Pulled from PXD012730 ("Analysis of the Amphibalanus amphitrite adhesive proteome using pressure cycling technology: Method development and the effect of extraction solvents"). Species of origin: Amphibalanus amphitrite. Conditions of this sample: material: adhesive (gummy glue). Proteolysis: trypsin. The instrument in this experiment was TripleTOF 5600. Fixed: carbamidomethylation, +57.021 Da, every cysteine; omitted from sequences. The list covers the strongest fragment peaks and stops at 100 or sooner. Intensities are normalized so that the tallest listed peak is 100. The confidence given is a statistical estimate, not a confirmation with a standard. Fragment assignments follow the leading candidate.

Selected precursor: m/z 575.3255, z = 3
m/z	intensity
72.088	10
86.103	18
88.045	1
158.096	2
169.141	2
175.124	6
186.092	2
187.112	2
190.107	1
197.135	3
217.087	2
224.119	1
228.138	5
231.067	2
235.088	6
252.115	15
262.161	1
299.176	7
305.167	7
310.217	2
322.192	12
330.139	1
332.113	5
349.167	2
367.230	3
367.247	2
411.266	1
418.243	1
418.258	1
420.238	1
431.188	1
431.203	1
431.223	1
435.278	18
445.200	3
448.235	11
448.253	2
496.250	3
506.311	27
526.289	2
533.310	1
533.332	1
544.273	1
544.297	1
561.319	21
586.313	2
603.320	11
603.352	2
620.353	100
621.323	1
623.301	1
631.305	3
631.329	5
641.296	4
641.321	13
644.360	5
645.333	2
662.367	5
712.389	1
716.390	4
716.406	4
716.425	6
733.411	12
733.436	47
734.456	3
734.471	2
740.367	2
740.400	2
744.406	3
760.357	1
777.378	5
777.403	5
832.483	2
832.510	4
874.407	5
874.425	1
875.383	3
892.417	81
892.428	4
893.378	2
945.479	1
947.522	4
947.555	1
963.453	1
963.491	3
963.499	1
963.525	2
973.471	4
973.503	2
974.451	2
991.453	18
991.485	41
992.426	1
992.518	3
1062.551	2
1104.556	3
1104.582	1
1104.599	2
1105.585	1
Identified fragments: y1 at 175.124, y2 at 322.192, y3 at 435.278, y4 at 506.311, y5 at 620.353, y6 at 733.436, y6^2+ at 367.230, y7 at 832.510, y8 at 947.522, y9 at 1062.551, b2 at 252.115, b3 at 349.167, b4 at 448.235, b5 at 561.319, b6 at 662.367, b7 at 777.378, b8 at 892.417, b9 at 991.485, b9^2+ at 496.250, b10 at 1104.556, b12^2+ at 645.333, y1-NH3 at 158.096, y2-NH3 at 305.167, y3-NH3 at 418.243, y5-NH3 at 603.320, y6-NH3 at 716.406, b2-NH3 at 235.088, b4-NH3 at 431.203, b5-NH3 at 544.297, b6-H2O at 644.360, b7-NH3 at 760.357, b8-H2O at 874.407, b8-NH3 at 875.383, b9-H2O at 973.471, b9-NH3 at 974.451, b10-NH3^2+ at 544.273, a2 at 224.119, a4 at 420.238, a9 at 963.499, int NA at 186.092, int TD at 217.087, int IN at 228.138, int DD at 231.067, int INA at 299.176, int PVL at 310.217, int TDD at 332.113, int PVLT at 411.266, int LTDD at 445.200, int PVLTD at 526.289, int PVLTDD at 641.321
Best candidate: NHPVLTDDVINAIFR, probability 99%
Modified residues: none; Matched intensity: 77%; Residues whose order the peaks leave open: N1-H2